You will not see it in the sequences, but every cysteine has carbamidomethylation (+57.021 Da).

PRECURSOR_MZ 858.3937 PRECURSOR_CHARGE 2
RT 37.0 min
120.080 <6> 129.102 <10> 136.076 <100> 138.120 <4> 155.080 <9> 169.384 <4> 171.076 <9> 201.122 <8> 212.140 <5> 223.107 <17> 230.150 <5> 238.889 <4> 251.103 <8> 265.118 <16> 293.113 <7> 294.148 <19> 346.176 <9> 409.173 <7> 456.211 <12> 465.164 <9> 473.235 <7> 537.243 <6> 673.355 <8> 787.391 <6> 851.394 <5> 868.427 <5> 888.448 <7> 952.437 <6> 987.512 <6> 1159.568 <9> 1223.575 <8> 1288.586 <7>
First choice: LSYEGDVTNSLQDM(ox)K
Probability: 0.99
Modified residues: oxidation on M14
Theoretical neutral mass: 1714.7720 Da
From protein: Alpha-2 antiplasmin (Serpinf1, Q68G45)
Protein positions: 319-333
Residues the ladder does not order: L1-S2, Y3-E4, G5-V7, N9-L11, M14-K15
Fragment ions: [(136.08, "imm(Y)"), (294.15, "y2"), (223.11, "int SY-CO"), (265.12, "int YE-CO"), (129.10, "y1-H2O"), (346.18, "b3-H2O"), (465.16, "int YEGD"), (201.12, "b2"), (251.10, "int SY"), (1223.58, "y11"), (673.36, "y6-CH4SO"), (293.11, "int YE"), (888.45, "y8-CH4SO"), (409.17, "y3"), (473.24, "y4-CH4SO"), (537.24, "y4"), (952.44, "y8"), (787.39, "y7-CH4SO"), (987.51, "y9-CH4SO"), (851.39, "y7"), (230.15, "y2-CH4SO")]

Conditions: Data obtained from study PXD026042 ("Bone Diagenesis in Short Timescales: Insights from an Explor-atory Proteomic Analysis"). Source organism: Rattus rattus. Sample details: material: limb bone; extract: acid-insoluble guanidine hydrochloride extract. Digestion was done with trypsin. Acquisition was done on Q Exactive HF.